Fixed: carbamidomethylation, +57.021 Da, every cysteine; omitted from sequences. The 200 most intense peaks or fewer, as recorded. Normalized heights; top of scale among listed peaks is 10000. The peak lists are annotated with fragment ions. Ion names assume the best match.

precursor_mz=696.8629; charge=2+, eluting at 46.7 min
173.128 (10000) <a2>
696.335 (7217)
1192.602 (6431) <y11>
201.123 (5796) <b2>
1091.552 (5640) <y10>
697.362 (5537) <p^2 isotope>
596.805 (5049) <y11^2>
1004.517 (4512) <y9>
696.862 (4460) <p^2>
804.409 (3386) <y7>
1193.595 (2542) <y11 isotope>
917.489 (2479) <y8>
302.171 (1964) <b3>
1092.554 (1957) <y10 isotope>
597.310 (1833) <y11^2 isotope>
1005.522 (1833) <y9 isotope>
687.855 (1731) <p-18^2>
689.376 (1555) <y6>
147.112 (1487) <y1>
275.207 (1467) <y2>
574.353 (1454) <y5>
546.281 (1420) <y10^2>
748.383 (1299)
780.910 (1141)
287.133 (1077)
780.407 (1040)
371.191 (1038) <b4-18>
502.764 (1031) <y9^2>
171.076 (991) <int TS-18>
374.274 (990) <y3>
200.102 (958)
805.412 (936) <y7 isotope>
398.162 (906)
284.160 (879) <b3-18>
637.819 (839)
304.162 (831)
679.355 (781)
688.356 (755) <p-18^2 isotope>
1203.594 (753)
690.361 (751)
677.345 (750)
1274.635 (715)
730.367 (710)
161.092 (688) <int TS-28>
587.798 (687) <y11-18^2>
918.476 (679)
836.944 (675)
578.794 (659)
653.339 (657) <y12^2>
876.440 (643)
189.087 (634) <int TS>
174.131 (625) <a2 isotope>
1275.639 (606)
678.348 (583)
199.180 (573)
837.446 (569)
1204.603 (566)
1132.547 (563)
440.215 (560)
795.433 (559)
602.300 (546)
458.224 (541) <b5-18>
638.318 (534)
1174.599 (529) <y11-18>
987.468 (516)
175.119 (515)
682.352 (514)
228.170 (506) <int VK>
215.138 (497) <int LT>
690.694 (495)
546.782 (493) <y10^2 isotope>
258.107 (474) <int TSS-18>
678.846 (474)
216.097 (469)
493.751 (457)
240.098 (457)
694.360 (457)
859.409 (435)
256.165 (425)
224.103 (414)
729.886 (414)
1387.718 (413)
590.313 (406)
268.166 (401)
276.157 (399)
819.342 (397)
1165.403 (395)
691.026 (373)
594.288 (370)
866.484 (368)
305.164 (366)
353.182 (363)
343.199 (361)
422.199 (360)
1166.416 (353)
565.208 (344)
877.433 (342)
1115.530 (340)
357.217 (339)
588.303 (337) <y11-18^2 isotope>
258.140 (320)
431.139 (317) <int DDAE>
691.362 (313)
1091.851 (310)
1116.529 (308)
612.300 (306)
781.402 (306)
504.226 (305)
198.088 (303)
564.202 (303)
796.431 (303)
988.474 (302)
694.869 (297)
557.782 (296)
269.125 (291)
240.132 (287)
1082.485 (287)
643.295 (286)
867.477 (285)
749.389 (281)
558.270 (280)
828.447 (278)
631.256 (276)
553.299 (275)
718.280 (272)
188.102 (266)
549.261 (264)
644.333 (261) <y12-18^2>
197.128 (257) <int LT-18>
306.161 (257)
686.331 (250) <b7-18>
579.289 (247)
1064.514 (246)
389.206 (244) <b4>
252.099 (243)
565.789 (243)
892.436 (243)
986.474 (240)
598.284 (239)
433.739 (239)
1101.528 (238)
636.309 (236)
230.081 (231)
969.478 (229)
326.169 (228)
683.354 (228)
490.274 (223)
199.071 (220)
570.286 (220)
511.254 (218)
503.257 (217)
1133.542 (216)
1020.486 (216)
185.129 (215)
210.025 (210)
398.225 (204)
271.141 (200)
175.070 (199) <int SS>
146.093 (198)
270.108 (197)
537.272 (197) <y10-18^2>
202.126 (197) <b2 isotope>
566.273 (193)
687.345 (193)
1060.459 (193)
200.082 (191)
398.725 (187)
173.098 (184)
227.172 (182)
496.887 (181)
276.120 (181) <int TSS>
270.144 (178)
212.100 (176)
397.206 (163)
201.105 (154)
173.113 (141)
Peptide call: SLTSSLDDAEVKK
Probability correct: 99%
Modifications: none
Elemental formula: C58H101N15O24
Monoisotopic mass: 1391.7144 Da
Mass error: -2.3 ppm
Cleavages seen: 11 of 12
Neutral mass: 1391.711 Da

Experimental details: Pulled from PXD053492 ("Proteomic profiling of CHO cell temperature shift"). Taxonomy: Cricetulus griseus. Recorded for this sample: strain: CHO-K1 (monoclonal antibody producing); material: cells; medium: SFM-II; treatment: temperature shift to 31 °C. Protease used: trypsin. Run on Orbitrap Eclipse, fragmented with HCD.